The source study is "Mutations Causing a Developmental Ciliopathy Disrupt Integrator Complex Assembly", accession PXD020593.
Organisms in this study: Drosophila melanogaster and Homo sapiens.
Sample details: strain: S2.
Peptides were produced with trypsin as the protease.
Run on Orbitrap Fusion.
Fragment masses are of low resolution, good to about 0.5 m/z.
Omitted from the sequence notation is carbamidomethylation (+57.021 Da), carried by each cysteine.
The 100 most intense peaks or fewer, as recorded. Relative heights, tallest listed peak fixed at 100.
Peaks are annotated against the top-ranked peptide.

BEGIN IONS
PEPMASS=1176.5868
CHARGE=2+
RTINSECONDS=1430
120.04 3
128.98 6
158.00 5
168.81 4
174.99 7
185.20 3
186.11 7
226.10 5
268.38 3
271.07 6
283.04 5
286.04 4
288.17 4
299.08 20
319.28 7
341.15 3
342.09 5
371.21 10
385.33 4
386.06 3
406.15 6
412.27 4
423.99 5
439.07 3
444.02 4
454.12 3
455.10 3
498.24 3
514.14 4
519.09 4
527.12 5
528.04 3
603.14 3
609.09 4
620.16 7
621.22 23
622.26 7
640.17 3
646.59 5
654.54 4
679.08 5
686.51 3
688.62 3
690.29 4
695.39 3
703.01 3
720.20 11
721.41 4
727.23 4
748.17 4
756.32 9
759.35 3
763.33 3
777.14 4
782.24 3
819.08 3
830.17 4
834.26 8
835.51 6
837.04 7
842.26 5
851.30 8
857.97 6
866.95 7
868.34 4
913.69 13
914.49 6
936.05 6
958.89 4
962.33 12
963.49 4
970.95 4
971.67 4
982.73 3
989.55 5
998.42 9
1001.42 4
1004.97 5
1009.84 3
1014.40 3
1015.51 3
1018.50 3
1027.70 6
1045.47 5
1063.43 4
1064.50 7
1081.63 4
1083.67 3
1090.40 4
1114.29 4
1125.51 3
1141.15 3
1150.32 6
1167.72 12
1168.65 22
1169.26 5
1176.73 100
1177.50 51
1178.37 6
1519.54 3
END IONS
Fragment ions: imm. F = 120.04, y1-H2O+ = 128.98, a2+ = 158.00, b2+ = 186.11, a3+ = 271.07, b3+ = 299.08, y3+ = 319.28, y4+ = 406.15, b4+ = 412.27, b5+ = 527.12, y6-H2O+ = 603.14, y6+ = 621.22, y6+ 13C = 622.26, y7+ = 720.20, b7+ = 756.32, y8+ = 834.26, b8-NH3+ = 868.34, y16++ = 913.69, y9+ = 962.33, y9+ 13C = 963.49, y17++ = 970.95, y18++ = 1027.70, y10-H2O+ = 1045.47, y10+ = 1063.43, b10-NH3+ = 1125.51, precursor-H2O++ = 1167.72
Peptide matches: {"NALLDKTEQEFTQNVSQSTAK": 0.99}
Mods: none
Calculated monoisotopic mass: 2351.1605 Da
Precursor mass error: -0.6 ppm
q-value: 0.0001
Protein: Eukaryotic translation initiation factor 4G1, isoform B (eIF4G1, A8DZ29)
Protein positions: 1088-1108
Taxon: Drosophila melanogaster
Order not shown by the fragments: N1-A2, K6-T7, E8-F11, S16-Q17, T19-K21